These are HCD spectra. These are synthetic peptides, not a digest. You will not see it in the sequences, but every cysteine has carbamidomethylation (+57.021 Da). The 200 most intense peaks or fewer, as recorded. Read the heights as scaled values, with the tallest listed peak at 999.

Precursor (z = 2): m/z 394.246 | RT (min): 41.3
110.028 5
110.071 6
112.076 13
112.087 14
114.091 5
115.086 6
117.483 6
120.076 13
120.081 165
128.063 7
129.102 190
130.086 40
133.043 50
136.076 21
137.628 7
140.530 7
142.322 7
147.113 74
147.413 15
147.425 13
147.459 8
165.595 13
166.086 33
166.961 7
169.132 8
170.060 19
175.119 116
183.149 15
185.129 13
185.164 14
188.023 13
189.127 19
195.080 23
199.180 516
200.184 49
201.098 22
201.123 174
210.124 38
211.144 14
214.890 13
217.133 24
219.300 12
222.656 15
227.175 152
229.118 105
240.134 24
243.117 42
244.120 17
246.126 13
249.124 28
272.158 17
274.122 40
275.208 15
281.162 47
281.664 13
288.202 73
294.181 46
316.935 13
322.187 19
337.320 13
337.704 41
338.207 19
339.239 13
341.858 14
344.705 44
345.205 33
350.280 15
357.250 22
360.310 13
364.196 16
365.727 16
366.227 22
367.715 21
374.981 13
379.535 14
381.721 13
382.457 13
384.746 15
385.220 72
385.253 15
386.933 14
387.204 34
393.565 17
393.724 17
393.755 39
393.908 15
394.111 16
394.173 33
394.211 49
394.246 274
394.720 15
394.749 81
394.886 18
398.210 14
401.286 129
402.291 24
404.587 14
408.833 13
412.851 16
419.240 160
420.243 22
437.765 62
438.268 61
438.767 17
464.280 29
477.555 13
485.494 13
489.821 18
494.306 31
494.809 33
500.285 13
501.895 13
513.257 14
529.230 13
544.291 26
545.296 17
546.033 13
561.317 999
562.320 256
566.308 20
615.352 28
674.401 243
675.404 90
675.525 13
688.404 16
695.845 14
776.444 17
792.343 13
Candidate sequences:
1) LLCLLR - 95%
Mods: only the fixed ones | Molecular formula: C35H66N10O8S | Share of listed intensity explained: 55% | Stretches of unproven order: none
Ions assigned: 175.119 is y1, 288.202 is y2, 401.286 is y3, 561.317 is y4, 281.162 is y4 2+, 674.401 is y5, 337.704 is y5 2+, 227.175 is b2, 387.204 is b3, 500.285 is b4, 544.291 is y4-NH3, 199.180 is a2, 394.246 is precursor 2+, 246.126 is internal-LC-CO, 274.122 is internal-LC, 112.087 is imm R-NH3, 133.043 is imm C(cam), 200.184 is a2 M+1, 281.664 is y4 2+ M+1, 338.207 is y5 2+ M+1, 394.749 is precursor 2+ M+1, 402.291 is y3 M+1, 545.296 is y4-NH3 M+1, 562.320 is y4 M+1, 675.404 is y5 M+1